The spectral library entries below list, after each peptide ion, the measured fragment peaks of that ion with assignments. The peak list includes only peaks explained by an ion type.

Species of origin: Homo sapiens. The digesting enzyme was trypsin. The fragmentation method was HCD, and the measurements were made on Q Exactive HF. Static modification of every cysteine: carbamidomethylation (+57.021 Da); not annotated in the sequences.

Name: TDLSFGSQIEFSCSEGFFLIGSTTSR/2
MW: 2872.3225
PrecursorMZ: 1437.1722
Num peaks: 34
217.0813 6 b2
262.1505 6 y2
330.1664 5 b3
363.1993 7 y3
399.1876 10 b4-H2O
417.1983 6 b4
464.2465 10 y4
546.2551 6 b5-H2O
551.2791 11 y5
564.2687 5 b5
603.2786 7 b6-H2O
608.2995 100 y6
621.2909 5 b6
721.3837 39 y7
818.3669 9 b8-H2O
834.4694 29 y8
931.4525 5 b9-H2O
949.4603 8 b9
981.5372 25 y9
1128.6080 8 y10
1185.6278 31 y11
1314.6716 10 y12
1401.7019 19 y13
1561.7317 23 y14
1648.7634 48 y15
1795.8431 42 y16
1907.8635 10 y17-NH3
1924.8750 51 y17
2037.9612 24 y18
2148.9944 5 y19-NH3
2166.0310 7 y19
2253.0564 6 y20
2254.0586 9 y20 isotope
2310.0845 13 y21
Conf.: 99%